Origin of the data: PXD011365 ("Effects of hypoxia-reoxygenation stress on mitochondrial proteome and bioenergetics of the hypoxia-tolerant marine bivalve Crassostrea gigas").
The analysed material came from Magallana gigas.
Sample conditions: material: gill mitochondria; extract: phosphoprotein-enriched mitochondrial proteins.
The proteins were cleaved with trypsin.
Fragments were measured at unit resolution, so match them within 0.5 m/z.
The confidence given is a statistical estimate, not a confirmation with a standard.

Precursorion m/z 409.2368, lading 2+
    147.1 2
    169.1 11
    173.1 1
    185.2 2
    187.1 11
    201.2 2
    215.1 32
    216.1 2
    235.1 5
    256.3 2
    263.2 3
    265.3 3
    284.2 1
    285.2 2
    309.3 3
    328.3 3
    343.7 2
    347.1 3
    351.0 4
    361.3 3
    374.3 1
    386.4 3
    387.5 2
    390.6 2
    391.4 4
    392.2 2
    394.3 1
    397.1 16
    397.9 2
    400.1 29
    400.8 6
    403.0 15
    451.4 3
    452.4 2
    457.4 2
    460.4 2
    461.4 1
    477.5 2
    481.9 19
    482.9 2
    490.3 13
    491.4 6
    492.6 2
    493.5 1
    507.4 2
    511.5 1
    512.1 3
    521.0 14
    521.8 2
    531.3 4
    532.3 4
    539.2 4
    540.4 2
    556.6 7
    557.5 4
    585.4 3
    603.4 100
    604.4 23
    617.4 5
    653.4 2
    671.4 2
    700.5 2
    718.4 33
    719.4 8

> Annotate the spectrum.
147.1 = y1, 187.1 = a2, 215.1 = b2, 328.3 = b3, 361.3 = y3, 400.1 = prec-H2O++, 490.3 = y4, 585.4 = y5-H2O, 603.4 = y5, 604.4 = y5 isotope, 718.4 = y6, 719.4 = y6 isotope

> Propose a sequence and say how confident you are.
VDLETLK
Probability: 95%

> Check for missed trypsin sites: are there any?
The peptide contains none.

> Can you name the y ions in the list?
y1, y3, y4, y5 and y6.